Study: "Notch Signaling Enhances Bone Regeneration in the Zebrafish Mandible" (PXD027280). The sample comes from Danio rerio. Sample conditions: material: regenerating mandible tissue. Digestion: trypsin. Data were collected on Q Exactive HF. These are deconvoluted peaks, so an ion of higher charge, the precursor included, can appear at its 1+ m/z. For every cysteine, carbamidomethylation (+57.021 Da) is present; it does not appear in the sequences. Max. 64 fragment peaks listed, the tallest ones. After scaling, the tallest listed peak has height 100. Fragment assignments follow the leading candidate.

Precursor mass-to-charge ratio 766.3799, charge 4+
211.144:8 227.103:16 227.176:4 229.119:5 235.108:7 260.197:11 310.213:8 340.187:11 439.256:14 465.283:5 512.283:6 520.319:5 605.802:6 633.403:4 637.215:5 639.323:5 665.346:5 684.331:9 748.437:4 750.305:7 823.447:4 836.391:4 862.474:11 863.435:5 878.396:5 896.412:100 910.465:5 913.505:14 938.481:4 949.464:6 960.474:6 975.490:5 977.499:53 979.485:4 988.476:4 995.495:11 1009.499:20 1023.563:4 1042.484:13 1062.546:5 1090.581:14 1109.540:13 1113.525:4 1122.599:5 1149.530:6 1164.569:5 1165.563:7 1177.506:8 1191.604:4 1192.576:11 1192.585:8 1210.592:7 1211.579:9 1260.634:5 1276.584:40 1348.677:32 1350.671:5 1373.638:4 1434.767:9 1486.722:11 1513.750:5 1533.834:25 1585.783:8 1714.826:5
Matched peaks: 260.197 [y(2) +LK], 512.283 [y(4) +HD], 684.331 [y(6) +GD], 896.412 [y(8) +PD], 1009.499 [y(9) +L], 1348.677 [y(12) +PEI], 235.108 [b(2) +YA], 1177.506 [b(10)], 1276.584 [b(11) +V], 1373.638 [b(12) +P], 1486.722 [b(13) +I], 1585.783 [b(14) +V], 1714.826 [b(15) +E], 878.396 [y(8)-H2O], 310.213 [int(IVP)], 340.187 [int(PEI)], 439.256 [int(PIVE)]
Possible identities:
* YASICQM[+15.9949]HGIVPIVEPEILPDGDHDLK	0.98
Formula: C135H212N34O43S2; Precursor error: +0.5 ppm; Backbone bonds with an ion: 12 of 26